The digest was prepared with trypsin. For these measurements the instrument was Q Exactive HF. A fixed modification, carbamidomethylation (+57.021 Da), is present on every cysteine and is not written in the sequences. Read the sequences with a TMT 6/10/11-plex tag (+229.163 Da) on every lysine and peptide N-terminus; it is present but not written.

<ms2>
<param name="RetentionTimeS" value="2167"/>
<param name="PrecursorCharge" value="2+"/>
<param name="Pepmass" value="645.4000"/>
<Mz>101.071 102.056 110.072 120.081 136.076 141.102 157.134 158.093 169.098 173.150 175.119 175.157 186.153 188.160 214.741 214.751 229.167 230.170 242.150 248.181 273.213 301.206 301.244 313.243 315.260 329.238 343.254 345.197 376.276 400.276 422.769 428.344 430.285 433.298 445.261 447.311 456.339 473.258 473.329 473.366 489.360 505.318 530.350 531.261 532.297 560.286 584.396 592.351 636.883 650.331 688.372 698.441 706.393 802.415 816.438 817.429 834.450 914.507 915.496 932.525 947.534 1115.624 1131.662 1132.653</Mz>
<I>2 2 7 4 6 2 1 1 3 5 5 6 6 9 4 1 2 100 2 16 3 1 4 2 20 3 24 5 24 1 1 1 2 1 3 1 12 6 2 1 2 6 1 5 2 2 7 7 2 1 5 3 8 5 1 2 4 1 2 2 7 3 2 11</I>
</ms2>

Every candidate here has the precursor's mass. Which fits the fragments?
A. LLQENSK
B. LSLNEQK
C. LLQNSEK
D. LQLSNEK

C fits best.

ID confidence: very high
What each peak is: 376.28 = y1; 505.32 = y2; 592.35 = y3; 706.39 = y4; 834.45 = y5; 947.53 = y6; 343.25 = b1; 456.34 = b2; 584.40 = b3; 698.44 = b4; 914.51 = b6; 816.44 = y5-H2O; 817.43 = y5-NH3; 315.26 = a1; 428.34 = a2; 636.88 = p-NH3^2+; 101.07 = Imm-Q; 102.06 = Imm-E; 230.17 = whole tag